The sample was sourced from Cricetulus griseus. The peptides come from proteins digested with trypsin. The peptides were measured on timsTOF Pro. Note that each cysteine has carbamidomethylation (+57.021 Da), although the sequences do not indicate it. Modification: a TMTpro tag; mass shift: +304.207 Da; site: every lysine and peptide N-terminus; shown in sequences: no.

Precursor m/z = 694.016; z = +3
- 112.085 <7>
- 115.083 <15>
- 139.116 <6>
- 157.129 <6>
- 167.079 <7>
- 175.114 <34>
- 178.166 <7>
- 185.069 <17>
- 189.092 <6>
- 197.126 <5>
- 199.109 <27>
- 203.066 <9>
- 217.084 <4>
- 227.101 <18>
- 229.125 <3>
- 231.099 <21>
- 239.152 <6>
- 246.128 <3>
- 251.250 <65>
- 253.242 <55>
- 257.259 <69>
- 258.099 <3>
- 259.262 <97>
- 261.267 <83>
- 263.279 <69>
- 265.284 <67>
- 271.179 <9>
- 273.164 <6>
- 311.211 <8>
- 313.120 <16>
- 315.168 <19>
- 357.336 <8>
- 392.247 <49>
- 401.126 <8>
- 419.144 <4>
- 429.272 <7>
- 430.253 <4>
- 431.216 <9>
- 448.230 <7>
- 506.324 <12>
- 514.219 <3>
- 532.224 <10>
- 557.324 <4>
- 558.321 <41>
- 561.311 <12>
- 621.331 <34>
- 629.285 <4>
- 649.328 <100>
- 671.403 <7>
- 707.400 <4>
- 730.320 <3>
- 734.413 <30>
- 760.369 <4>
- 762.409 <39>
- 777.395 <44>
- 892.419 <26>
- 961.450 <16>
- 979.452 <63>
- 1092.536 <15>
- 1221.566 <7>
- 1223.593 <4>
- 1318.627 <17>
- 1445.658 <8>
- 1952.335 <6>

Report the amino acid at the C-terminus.
The residue is arginine (R).

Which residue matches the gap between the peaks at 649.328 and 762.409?
It works out to 113.081, which fits leucine or isoleucine (L/I) (residue mass 113.084).

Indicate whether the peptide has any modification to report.
None.

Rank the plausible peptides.
SPCIPEISDSEICIR
Probability correct: 0.99

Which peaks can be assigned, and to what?
b3	649.328
y8	979.452
b1	392.247
y6	777.395
b4	762.409
a3	621.331
a4	734.413
y7	892.419
y11	1318.627
y8-H2O	961.450
y9	1092.536
y4	561.311
y2-NH3	271.179
immonium R-NH3	112.085
y10	1221.566
y3	448.230
y6-NH3	760.369

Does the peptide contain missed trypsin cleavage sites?
None were missed.

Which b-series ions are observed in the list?
b1, b3 and b4.

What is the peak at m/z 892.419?
Assignment for m/z 892.419: y7, i.e. the last 7 residues (DSEICIR), charge 1+.